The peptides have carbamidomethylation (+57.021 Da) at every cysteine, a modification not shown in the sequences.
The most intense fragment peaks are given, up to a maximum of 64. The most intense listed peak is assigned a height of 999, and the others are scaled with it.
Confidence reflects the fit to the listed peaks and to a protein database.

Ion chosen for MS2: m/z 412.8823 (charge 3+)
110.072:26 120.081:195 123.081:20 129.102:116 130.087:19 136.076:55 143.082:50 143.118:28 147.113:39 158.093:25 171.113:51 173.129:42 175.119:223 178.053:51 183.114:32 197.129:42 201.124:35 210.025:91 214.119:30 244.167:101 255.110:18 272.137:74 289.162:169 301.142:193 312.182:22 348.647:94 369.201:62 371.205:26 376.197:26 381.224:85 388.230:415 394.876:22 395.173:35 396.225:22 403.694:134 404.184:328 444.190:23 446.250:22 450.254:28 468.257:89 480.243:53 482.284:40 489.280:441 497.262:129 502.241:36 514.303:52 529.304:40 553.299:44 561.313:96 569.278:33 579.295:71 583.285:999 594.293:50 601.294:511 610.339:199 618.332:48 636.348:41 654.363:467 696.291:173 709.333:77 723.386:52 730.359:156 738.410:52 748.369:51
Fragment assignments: Imm-F at 120.081, y1-NH3+ at 158.093, int. TV-CO at 173.129, y1+ at 175.119, int. TV-H2O at 183.114, int. TV at 201.124, int. VN at 214.119, y2-NH3+ at 272.137, y2+ at 289.162, y3-NH3+ at 371.205, b3-H2O+ at 381.224, y3+ at 388.230, b4-H2O+ at 468.257, y4+ at 489.280, b5-H2O+ at 583.285, b5+ at 601.294, y5-H2O+ at 618.332, y5+ at 636.348, b6-H2O+ at 730.359, b6+ at 748.369
Sequences that fit:
- ELRSDFTVNR - 0.99
Calculated mass: 1235.6258 Da | Share of listed intensity explained: 52% | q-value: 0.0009 | Taxon: Chlamydomonas reinhardtii | Measured neutral mass: 1235.625 Da

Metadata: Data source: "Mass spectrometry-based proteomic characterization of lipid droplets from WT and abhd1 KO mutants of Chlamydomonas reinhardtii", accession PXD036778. Species: Chlamydomonas reinhardtii. Experimental condition: material: isolated lipid droplets; treatment: nitrogen starvation; genotype: wild type. Proteins were digested with trypsin. Data were collected on Q Exactive HF.